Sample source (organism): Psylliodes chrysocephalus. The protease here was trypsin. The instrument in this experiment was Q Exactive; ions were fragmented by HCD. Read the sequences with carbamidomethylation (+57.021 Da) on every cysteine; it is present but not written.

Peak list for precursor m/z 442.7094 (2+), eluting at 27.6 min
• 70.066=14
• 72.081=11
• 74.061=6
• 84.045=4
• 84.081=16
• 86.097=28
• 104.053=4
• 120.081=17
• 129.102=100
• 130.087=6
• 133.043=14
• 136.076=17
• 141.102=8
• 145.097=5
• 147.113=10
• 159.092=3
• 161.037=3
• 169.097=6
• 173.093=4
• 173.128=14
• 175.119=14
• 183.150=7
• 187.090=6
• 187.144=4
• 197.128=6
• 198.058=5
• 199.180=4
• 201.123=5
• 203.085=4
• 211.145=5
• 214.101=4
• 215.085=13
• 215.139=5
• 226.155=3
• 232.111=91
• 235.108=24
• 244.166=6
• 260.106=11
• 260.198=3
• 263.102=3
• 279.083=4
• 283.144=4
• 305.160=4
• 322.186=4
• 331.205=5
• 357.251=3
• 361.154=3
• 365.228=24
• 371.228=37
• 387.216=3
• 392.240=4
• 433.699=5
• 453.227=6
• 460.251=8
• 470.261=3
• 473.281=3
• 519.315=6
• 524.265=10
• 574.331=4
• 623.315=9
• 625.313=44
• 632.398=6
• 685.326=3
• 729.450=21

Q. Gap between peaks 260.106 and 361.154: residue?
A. The separation is 101.048, consistent with threonine (T) at residue mass 101.048.

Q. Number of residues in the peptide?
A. Length: 7 residues.

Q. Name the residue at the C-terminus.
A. The residue is arginine (R).

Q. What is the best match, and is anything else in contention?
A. CVTAMFR [very strong, 99%]

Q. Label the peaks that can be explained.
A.
- 72.081: immonium V
- 74.061: immonium T
- 104.053: immonium M
- 120.081: immonium F
- 133.043: a1
- 175.119: y1
- 232.111: a2
- 260.106: b2
- 305.160: y2-17
- 322.186: y2
- 361.154: b3
- 453.227: y3
- 524.265: y4
- 625.313: y5

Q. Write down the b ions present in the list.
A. b2 and b3.

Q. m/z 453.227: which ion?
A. Peak m/z 453.227 -> y3: the last 3 residues (MFR), charge 1+.

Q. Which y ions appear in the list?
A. y1, y2, y3, y4 and y5.

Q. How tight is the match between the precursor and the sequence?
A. The error is -0.2 ppm relative to the theoretical m/z of 442.7095.